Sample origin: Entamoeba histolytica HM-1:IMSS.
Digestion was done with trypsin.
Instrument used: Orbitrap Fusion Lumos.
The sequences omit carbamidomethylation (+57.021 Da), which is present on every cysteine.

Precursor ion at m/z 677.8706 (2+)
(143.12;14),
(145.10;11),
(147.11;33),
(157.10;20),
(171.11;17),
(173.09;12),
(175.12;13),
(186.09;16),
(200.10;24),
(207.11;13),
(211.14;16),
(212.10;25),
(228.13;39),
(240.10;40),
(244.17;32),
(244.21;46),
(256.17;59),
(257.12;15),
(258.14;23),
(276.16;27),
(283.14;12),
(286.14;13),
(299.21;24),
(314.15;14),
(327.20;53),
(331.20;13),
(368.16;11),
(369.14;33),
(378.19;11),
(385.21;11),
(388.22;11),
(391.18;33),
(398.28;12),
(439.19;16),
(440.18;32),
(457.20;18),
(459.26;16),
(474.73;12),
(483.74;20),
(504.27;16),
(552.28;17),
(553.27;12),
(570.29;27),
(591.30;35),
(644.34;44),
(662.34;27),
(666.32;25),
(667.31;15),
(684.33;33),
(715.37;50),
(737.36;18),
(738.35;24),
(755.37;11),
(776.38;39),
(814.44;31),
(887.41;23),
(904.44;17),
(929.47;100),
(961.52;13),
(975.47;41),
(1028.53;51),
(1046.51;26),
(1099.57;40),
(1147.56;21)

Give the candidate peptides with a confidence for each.
VGVAVDVAGQAGSPK (very high)

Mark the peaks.
147.11: y(1)
157.10: b(2)
228.13: GVA internal
244.17: y(2)
256.17: b(3)
286.14: AVD internal
299.21: a(4)
314.15: GQAG internal
327.20: b(4)
331.20: y(3)
385.21: VAVD internal
388.22: y(4)
459.26: y(5)
570.29: y(6)-NH3
644.34: y(7)
715.37: y(8)
814.44: y(9)
929.47: y(10)
1028.53: y(11)
1099.57: y(12)
Probable second peptide in the scan: QQEALNAQTAAQNASIDEK, 3+, precursor 677.33. Ions: b(2) 257.12, y(2) 276.16, y(3) 391.18, b(4) 457.20, y(4) 504.27, y(5) 591.30, y(6) 662.34, b(6) 684.33, b(7) 755.37, y(7) 776.38, y(8) 904.44, y(9) 975.47, y(10) 1046.51, y(11) 1147.56